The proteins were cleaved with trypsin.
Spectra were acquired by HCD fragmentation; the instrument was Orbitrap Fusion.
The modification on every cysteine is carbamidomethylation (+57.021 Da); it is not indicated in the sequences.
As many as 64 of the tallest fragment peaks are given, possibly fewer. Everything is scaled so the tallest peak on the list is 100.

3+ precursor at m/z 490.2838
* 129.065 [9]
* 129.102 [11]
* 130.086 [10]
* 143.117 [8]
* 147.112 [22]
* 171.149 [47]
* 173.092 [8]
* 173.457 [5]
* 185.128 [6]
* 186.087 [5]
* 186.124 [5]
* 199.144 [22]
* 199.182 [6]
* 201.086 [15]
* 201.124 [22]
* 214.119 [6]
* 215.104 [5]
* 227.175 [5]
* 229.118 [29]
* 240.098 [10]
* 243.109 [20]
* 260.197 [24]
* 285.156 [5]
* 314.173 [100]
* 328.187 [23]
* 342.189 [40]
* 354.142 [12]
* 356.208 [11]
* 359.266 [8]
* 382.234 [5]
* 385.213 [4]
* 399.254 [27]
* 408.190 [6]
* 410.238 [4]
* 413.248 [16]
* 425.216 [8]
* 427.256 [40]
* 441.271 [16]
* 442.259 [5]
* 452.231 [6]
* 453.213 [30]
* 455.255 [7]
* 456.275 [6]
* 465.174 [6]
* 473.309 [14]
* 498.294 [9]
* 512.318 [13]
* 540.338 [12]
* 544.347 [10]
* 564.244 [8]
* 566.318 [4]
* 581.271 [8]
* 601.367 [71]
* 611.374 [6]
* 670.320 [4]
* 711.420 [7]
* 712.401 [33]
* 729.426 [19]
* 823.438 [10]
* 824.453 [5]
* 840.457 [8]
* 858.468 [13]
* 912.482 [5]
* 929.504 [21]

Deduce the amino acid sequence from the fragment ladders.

Precursor m/z = 490.2838, charge = 3+, neutral mass = 1467.830 Da.

The y-ion series, read from the C-terminus, with a start of 19.018 (water plus a proton):
y1 147.112: +128.094 = K
y2 260.197: +113.085 = L/I
y3 359.266: +99.069 = V
y4 473.309: +114.043 = N
y5 544.347: +71.038 = A
y6 601.367: +57.020 = G
y7 729.426: +128.059 = Q
y8 858.468: +129.042 = E
y9 929.504: +71.036 = A
Remaining mass between the last y ion and MH+: 539.33 = a gap that this step does not resolve

b series, reading in from the N-terminus, initial value a proton (1.007):
b2 199.144: +198.137 = tentatively V + V
b3 314.173: +115.029 = D
b4 427.256: +113.083 = L/I
b5 540.338: +113.082 = L/I
b6 611.374: +71.036 = A

These singly charged ions give only part of the sequence: [gap 198.137]DLLAEQGANVLK. L = Leu or Ile.

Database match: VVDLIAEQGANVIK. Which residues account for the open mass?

- VV: calculated 198.137, observed 198.137
Its calculated mass is 1467.830 Da, and the precursor gives 1467.830.

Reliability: high, 99%
Peak annotations: 129.065: internal GA; 129.102: y1-18; 130.086: y1-17; 147.112: y1; 171.149: a2; 173.092: internal AE-28; 185.128: internal IA; 186.087: internal QG; 186.124: internal NV-28; 199.144: b2; 199.182: internal LI-28; 201.086: internal AE; 201.124: internal DL-28; 214.119: internal NV; 215.104: internal VD; 227.175: internal LI; 229.118: internal DL; 243.109: internal GAN; 260.197: y2; 285.156: internal ANV; 314.173: b3; 328.187: internal VDL; 359.266: y3; 427.256: b4; 441.271: internal VDLI; 473.309: y4; 540.338: b5; 544.347: y5; 601.367: y6; 611.374: b6; 712.401: y7-17; 729.426: y7; 840.457: y8-18; 858.468: y8; 912.482: y9-17; 929.504: y9